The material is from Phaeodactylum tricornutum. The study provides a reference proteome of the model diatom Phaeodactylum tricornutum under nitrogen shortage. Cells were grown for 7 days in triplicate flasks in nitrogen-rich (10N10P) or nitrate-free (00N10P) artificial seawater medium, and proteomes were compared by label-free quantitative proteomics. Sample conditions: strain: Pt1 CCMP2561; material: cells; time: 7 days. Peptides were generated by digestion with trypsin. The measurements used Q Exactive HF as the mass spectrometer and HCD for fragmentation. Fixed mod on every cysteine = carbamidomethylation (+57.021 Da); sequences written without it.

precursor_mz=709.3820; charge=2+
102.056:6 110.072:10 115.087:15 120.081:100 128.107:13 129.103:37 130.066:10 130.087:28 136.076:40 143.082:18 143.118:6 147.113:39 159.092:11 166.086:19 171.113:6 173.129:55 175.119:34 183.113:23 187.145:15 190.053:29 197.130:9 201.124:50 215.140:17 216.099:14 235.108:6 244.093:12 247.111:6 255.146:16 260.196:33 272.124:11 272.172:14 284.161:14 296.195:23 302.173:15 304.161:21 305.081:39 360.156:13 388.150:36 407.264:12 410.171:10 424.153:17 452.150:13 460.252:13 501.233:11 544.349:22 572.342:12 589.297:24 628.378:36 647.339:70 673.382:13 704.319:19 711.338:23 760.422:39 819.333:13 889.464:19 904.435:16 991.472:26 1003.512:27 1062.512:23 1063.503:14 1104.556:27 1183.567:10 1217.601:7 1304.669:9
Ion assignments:
y(1) +K: 147.113
y(2) +I: 260.196
y(5) +GNL: 544.349
y(6) +E: 673.382
y(7) +S: 760.422
y(8) +E: 889.464
y(9) +N: 1003.512
y(10) +T: 1104.556
y(12) +SL: 1304.669
b(2) +IS: 201.124
y(1)-H2O: 129.103
y(1)-NH3: 130.087
b(2)-H2O: 183.113
b(3)-H2O: 296.195
a(2): 173.129
int(SLT-H2O): 284.161
int(SLT): 302.173
int(SEGN): 388.150
imm. E: 102.056
Call: ISLTNESEGNLIK
Chance of being right: 0.99
PTMs: none
Mass error: +2.4 ppm
Backbone bonds with an ion: 10 of 12
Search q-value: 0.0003
Source protein: Band 7 domain-containing protein (PTTT1_LOCUS1349, A0A8J9SD25)
Residues: 242-254
Species: Phaeodactylum tricornutum
Measured neutral mass: 1416.749 Da
Order not fixed by the main ion series: G9-L11